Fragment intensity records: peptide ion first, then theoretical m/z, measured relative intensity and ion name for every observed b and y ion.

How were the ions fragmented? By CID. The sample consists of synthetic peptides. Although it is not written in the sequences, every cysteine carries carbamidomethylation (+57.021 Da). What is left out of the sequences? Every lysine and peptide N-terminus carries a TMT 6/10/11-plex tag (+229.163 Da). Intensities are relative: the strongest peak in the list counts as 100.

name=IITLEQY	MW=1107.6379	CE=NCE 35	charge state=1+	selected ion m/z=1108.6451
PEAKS
1. 343.2543 | 28 b1
2. 439.1823 | 3 y3
3. 456.3383 | 54 b2
4. 557.3860 | 56 b3
5. 653.3141 | 41 y5
6. 670.4701 | 51 b4
7. 766.3981 | 3 y6
8. 799.5127 | 100 b5
9. 927.5712 | 85 b6

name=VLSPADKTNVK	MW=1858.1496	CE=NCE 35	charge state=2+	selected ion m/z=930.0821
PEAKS
1. 329.2386 | 23 b1
2. 376.2757 | 16 y1
3. 442.3227 | 29 b2
4. 475.3441 | 6 y2
5. 524.3500 | 40 y5++
6. 529.3547 | 40 b3
7. 581.8635 | 2 y6++
8. 585.3683 | 1 b7++
9. 589.3871 | 9 y3
10. 626.4075 | 1 b4
11. 635.8922 | 1 b8++
12. 665.9084 | 33 y8++
13. 690.4348 | 14 y4
14. 692.9136 | 12 b9++
15. 697.4446 | 6 b5
16. 709.4244 | 18 y9++
17. 742.4479 | 17 b10++
18. 765.9664 | 31 y10++
19. 812.4716 | 85 b6
20. 1047.6926 | 100 y5
21. 1162.7196 | 10 y6
22. 1169.7294 | 9 b7
23. 1233.7567 | 4 y7
24. 1270.7771 | 5 b8
25. 1330.8094 | 65 y8
26. 1384.8201 | 8 b9
27. 1417.8416 | 34 y9
28. 1483.8884 | 14 b10
29. 1530.9255 | 25 y10

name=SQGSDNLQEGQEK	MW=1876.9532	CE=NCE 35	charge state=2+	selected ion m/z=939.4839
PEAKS
1. 317.2022 | 6 b1
2. 376.2757 | 23 y1
3. 445.2608 | 7 b2
4. 502.2823 | 5 b3
5. 505.3183 | 11 y2
6. 589.3143 | 6 b4
7. 633.3769 | 4 y3
8. 688.8464 | 2 y10++
9. 690.3984 | 68 y4
10. 704.3412 | 100 b5
11. 781.3864 | 2 y12++
12. 818.3842 | 27 b6
13. 819.4410 | 33 y5
14. 931.4683 | 12 b7
15. 947.4995 | 7 y6
16. 1059.5269 | 27 b8
17. 1060.5836 | 22 y7
18. 1174.6266 | 77 y8
19. 1188.5695 | 36 b9
20. 1245.5908 | 7 b10
21. 1289.6534 | 7 y9
22. 1373.6494 | 10 b11
23. 1376.6855 | 5 y10
24. 1433.7069 | 13 y11
25. 1502.6920 | 16 b12
26. 1561.7655 | 2 y12